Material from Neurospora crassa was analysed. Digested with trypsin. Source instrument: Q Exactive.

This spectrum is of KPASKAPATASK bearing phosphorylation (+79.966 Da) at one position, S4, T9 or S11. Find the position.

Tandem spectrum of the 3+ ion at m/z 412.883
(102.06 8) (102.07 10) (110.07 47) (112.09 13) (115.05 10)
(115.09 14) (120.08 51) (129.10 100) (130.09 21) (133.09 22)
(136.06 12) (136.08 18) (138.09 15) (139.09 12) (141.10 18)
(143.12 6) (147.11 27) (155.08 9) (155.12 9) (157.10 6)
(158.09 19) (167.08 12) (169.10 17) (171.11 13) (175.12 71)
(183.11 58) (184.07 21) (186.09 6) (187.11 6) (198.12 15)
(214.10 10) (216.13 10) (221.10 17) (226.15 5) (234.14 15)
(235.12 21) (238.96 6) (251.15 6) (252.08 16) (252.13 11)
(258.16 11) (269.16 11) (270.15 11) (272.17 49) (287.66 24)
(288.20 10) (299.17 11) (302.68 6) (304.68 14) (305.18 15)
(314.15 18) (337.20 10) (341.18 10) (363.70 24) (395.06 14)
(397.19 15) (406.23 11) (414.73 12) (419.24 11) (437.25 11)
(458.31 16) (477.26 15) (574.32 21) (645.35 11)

The modification is assigned to S4: KPAS(ph)KAPATASK. Take y6 2+ at 287.66, y5 at 477.26 and y6 at 574.32: this evidence fits S4 and not T9. Localization to S4 is in line with y2 at 234.14, y6 2+ at 287.66 and y6 at 574.32; localization to S11 is not.

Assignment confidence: 0.99
Interpreted peaks:
147.11 → y1
234.14 → y2
305.18 → y3
406.23 → y4
477.26 → y5
574.32 → y6
287.66 → y6 2+
645.35 → y7
226.15 → b2
129.10 → y1-H2O
130.09 → y1-NH3
216.13 → y2-H2O